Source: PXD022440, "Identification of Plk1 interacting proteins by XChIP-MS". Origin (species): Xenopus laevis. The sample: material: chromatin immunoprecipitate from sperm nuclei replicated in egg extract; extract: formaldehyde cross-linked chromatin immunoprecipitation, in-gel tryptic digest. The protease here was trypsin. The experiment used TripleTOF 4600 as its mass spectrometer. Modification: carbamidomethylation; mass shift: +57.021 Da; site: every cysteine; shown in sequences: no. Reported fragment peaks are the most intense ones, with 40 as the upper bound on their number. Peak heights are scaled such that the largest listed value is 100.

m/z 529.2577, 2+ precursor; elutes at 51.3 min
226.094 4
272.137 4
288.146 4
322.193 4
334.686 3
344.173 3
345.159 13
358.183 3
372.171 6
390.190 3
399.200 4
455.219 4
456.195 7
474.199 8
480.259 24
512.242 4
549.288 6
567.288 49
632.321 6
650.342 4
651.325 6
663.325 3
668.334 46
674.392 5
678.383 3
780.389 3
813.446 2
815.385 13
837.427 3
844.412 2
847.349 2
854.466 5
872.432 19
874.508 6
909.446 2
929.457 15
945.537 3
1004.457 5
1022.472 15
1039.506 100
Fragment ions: y2 at 322.193; y4 at 480.259; y5 at 567.288; y6 at 668.334; y8 at 872.432; y9 at 929.457; y5-18 at 549.288; y6-18 at 650.342; y6-17 at 651.325; y7-18^2 at 399.200; b4-18 at 372.171; b5-17 at 474.199
Peptide matches:
#1 QGGFTSGTFR - 99%
Modified residues: none
Explained intensity: 45%
Backbone bonds with an ion: 6 of 9
Protein match: Maternal DNA replication licensing factor mcm3 (mmcm3, P49739)
Location: 248-257
Taxon: Xenopus laevis
Neutral mass: 1056.501 Da
Stretches of unproven order: G3-F4, G7-T8, F9-R10